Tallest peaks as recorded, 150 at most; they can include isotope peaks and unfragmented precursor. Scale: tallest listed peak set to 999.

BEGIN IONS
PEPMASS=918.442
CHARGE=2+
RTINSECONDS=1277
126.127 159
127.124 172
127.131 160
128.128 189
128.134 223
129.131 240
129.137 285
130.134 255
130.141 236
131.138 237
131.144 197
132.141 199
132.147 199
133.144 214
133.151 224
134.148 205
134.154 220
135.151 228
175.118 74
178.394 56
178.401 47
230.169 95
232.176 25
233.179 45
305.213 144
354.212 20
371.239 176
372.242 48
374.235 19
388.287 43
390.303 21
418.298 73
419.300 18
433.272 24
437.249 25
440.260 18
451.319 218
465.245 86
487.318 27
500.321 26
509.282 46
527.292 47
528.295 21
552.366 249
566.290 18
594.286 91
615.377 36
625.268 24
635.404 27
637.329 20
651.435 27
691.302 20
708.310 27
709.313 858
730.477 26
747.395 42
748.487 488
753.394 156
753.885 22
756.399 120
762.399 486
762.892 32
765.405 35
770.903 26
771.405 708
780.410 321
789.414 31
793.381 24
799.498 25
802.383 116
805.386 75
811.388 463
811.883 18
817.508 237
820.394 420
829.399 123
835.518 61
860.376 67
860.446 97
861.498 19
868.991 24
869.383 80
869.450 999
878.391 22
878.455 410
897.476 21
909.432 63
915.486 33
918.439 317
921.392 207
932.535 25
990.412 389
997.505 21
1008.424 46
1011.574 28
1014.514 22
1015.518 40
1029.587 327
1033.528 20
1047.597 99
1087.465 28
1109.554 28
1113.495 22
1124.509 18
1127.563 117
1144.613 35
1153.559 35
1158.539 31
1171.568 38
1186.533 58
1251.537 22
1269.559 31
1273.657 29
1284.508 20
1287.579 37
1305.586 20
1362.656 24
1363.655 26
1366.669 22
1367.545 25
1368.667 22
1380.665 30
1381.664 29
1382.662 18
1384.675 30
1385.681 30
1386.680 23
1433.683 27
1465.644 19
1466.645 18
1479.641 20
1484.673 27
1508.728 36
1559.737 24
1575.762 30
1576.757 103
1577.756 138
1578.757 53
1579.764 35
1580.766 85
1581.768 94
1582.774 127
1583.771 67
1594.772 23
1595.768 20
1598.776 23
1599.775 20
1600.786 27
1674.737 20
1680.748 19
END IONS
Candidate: (+304.21)-C(+57.02)EDPDS(+79.97)PVTK(+304.21), probability 0.99
Modified residues: a TMTpro tag on the N-terminus, carbamidomethylation on C1, phosphorylation on S6 and a TMTpro tag on K10 | Formula: C62[13C]14H125N14[15N]4O29PS | Calculated monoisotopic mass: 1834.8669 Da | Share of listed intensity explained: 57% | Protein: tRNA-specific adenosine deaminase 1 (ADAT1, Q9BUB4) | Residues: 186-195 | Taxon: Homo sapiens | Observed mass: 1834.869 Da
Peak assignments:
869.450	precursor-H3PO4++
709.313	b3
748.487	y4
990.412	b6-H3PO4
1029.587	y7-H3PO4
918.439	precursor++
129.137	reporter ion
130.134	reporter ion
552.366	y2
129.131	reporter ion
131.138	reporter ion
817.508	y5-H3PO4
130.141	reporter ion
135.151	reporter ion
133.151	reporter ion
128.134	reporter ion
134.154	reporter ion
451.319	y1
133.144	reporter ion
921.392	b5
134.148	reporter ion
132.147	reporter ion
132.141	reporter ion
131.144	reporter ion
128.128	reporter ion
127.124	reporter ion
127.131	reporter ion
126.127	reporter ion
305.213	intact tag
1127.563	y7
594.286	b2
465.245	b1
909.432	precursor-H2O++
1186.533	b8-H3PO4
1287.579	b9-H3PO4
1144.613	y8-H3PO4
915.486	y5
1273.657	y9-H3PO4
1087.465	b7-H3PO4
1109.554	y7-H2O
651.435	y3
730.477	y4-H2O
932.535	y6-H3PO4
1367.545	b9-H2O
437.249	a1
897.476	y5-H2O
1284.508	b8
691.302	b3-H2O
637.329	y9-H3PO4++
566.290	a2

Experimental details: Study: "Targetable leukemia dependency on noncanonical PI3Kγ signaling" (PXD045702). organism=Homo sapiens. Protein cleavage by trypsin. Measured on Orbitrap Fusion Lumos (HCD).